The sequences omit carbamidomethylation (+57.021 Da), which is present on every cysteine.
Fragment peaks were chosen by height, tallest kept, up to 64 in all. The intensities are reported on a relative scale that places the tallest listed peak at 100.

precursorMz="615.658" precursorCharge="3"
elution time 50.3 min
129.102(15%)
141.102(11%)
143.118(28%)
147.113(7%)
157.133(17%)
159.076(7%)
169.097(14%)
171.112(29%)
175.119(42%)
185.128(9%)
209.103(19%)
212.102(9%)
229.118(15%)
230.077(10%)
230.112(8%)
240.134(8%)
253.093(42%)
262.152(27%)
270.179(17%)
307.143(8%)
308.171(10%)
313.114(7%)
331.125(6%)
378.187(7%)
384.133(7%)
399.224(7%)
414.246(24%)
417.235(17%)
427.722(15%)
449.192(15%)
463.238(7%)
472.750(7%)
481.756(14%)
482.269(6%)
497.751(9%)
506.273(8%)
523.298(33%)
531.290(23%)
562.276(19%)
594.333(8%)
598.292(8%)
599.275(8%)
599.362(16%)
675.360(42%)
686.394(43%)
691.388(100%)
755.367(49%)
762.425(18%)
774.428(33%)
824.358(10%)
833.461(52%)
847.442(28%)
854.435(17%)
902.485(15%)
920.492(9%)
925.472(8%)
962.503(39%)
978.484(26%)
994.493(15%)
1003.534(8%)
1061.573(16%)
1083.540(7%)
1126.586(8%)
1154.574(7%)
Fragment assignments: 691.39 [y7]; 833.46 [y9]; 755.37 [b7]; 175.12 [y1]; 523.30 [y5]; 262.15 [y5^2]; 762.43 [y8]; 417.24 [y9^2]; 854.44 [b8]; 902.49 [y10-H2O]; 994.49 [b10-H2O]; 229.12 [internal EV]; 427.72 [b8^2]; 169.10 [internal AP]; 141.10 [internal AP-CO]; 920.49 [y10]; 497.75 [b10-H2O^2]; 212.10 [internal ASA-H2O]; 240.13 [internal AAP]; 506.27 [y5-NH3]; 230.11 [internal ASA]; 1126.59 [a12]; 925.47 [b9]; 594.33 [y6]; 463.24 [b9^2]; 1083.54 [b11]; 159.08 [internal AS]; 1154.57 [b12]; 378.19 [b7^2]; 482.27 [b4]
Assignment: LRPDGSEVASAAPAPGPPR, probability 99%
Theoretical neutral mass: 1843.9541 Da
Share of listed intensity explained: 47%
Bonds covered: 10 of 18
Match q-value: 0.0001
Taxon: Homo sapiens
Probably co-isolated: GIVEFSGKPAAR (2+, m/z 616.34): 171.11 [b2]; 270.18 [b3]; 399.22 [b4]; 414.25 [y4]; 599.36 [y6]; 686.39 [y7]; 962.50 [y9]; 1061.57 [y10]

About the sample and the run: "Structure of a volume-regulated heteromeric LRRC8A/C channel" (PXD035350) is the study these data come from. Species in the dataset: Homo sapiens and Mus musculus. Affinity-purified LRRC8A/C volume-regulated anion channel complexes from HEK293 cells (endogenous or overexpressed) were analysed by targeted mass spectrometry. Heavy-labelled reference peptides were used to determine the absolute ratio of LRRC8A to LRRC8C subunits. Peptides were generated by digestion with trypsin. The spectra were recorded on Orbitrap Exploris 480.